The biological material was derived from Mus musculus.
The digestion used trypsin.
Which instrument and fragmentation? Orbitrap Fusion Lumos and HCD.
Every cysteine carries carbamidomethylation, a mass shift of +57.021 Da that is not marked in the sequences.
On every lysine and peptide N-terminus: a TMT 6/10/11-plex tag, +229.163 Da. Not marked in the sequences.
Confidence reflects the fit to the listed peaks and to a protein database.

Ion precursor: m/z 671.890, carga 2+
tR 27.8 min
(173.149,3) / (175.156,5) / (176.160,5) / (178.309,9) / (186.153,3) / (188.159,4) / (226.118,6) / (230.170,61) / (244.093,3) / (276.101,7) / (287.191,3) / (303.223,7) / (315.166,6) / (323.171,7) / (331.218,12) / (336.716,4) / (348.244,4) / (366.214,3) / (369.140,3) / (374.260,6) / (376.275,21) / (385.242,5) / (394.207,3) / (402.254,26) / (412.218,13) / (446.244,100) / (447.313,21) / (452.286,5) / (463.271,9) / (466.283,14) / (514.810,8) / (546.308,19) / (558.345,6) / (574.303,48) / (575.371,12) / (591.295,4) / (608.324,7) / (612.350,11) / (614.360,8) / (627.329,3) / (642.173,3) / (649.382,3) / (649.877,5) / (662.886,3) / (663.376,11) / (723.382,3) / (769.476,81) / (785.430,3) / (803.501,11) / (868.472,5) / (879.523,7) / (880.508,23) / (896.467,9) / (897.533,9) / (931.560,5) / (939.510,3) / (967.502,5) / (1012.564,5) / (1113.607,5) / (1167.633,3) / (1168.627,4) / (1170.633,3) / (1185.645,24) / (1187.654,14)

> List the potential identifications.
TDQPPQAK 99%

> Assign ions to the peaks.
[(226.12, "internal-QP"), (230.17, "intact tag"), (244.09, "internal-DQ"), (303.22, "a1"), (323.17, "internal-QPP"), (331.22, "b1"), (336.72, "y4++"), (376.28, "y1"), (385.24, "y5++"), (394.21, "internal-PPQA"), (446.24, "b2"), (447.31, "y2"), (546.31, "a3"), (558.35, "y3-NH3"), (574.30, "b3"), (575.37, "y3"), (662.89, "p-H2O++"), (663.38, "p-NH3++"), (769.48, "y5"), (868.47, "a6"), (880.51, "y6-NH3"), (896.47, "b6"), (897.53, "y6"), (939.51, "a7"), (967.50, "b7"), (1012.56, "y7")]

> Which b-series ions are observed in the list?
b1, b2, b3, b6 and b7.